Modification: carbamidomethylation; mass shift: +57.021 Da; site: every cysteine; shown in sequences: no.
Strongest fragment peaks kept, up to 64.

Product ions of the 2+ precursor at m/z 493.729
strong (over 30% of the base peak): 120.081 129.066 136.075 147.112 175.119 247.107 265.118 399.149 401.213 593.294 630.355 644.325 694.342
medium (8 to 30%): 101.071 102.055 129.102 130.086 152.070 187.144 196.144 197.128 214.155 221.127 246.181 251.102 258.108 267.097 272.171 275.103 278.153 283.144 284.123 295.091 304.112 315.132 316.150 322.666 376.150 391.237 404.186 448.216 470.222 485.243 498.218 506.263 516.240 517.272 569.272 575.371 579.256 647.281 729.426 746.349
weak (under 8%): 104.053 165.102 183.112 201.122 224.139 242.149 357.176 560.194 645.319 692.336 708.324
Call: EYTSDLMK
ID confidence: 99%
PTMs: none | Elemental formula: C42H67N9O16S | Calculated mass: 985.4426 Da | Bond coverage: 6 of 7 | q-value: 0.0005 | Precursor neutral mass: 985.443 Da | Residues the ladder does not order: E1-Y2
Fragment annotation:
| m/z | ion |
|---|---|
| 102.055 | a1 |
| 104.053 | Imm-M |
| 129.102 | y1-H2O |
| 130.086 | y1-NH3 |
| 136.075 | Imm-Y |
| 147.112 | y1 |
| 265.118 | a2 |
| 275.103 | b2-H2O |
| 278.153 | y2 |
| 304.112 | int(TSD) |
| 316.150 | int(SDL) |
| 376.150 | b3-H2O |
| 391.237 | y3 |
| 506.263 | y4 |
| 593.294 | y5 |
| 694.342 | y6 |
Looks chimeric with: GAEVILNDR, 2+, precursor 493.77. Ions: b2 129.066, y1 175.119, b3 258.108, b4 357.176, y3 404.186, y4 517.272, y5 630.355, y6 729.426

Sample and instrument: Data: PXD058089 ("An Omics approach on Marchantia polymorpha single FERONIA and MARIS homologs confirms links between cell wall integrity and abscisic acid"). The sample originates from Marchantia polymorpha. The sample: run type: fraction series; material: thallus with rhizoids; pooled conditions: Tak-1, Tak-2, Mpfer-1, Mpmri-1; extract: strong cation exchange fractionation; fraction: SCX fraction 5. The peptides result from digestion with trypsin. The measurements used Q Exactive Plus as the mass spectrometer and HCD for fragmentation.